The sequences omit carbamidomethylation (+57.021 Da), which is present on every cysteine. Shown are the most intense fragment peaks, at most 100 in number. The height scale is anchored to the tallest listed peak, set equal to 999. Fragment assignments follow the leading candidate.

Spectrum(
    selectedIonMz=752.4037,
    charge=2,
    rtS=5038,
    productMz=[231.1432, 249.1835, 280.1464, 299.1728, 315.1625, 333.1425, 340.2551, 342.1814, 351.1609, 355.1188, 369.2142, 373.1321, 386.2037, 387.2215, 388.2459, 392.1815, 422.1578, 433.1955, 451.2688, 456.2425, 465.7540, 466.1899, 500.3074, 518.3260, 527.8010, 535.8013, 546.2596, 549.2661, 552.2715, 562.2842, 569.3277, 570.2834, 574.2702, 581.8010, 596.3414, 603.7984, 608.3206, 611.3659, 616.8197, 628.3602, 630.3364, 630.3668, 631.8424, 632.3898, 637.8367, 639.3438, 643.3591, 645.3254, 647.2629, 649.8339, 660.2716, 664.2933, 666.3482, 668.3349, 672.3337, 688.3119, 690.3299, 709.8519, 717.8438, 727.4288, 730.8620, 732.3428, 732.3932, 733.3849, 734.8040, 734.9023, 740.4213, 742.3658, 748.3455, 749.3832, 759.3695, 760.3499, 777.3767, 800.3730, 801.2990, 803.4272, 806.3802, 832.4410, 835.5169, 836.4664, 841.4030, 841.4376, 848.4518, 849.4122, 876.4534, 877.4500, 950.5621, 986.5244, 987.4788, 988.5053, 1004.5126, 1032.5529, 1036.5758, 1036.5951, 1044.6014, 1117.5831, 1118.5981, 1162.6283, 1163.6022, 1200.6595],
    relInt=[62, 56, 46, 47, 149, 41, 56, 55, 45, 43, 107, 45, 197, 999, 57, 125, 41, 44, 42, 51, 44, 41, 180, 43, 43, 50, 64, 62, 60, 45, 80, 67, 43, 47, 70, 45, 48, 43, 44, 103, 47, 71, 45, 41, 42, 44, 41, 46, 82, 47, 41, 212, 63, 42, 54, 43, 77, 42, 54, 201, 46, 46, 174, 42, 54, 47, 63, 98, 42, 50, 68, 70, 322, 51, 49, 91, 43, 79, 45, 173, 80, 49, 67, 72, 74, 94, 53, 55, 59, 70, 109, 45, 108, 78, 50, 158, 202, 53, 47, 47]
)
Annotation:
ion	m/z
int. NLA	299.1728
b3+	315.1625
y4-H2O+	369.2142
b4+	386.2037
y4+	387.2215
int. YDI	392.1815
int. DIVQ	456.2425
y5+	500.3074
b5+	549.2661
y6+	628.3602
b6-NH3+	647.2629
b6+	664.2933
y7+	727.4288
a7+	749.3832
b7-H2O+	759.3695
b7-NH3+	760.3499
b7+	777.3767
a8+	848.4518
b8+	876.4534
b9-NH3+	987.4788
b9+	1004.5126
b10+	1117.5831
y10+	1118.5981
Top hit: SNLAYDIVQLPTGL (0.99)
Mods: none | Calculated mass: 1502.7981 Da | Mass error: -3.5 ppm | Share of listed intensity explained: 46% | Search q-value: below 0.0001 | From protein: Heat shock 70 kDa protein 4 (HSPA4, P34932) | Location: 85-98 | Organism: Homo sapiens | Neutral mass: 1502.793 Da | Peptide ends: one end was not made by the enzyme | Stretches of unproven order: S1-L3, P11-L14

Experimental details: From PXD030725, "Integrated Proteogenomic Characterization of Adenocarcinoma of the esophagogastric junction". The sample was taken from Homo sapiens. Sample details: material: esophagogastric junction tissue. The enzyme used for digestion was trypsin. Instrument of acquisition: autoflex.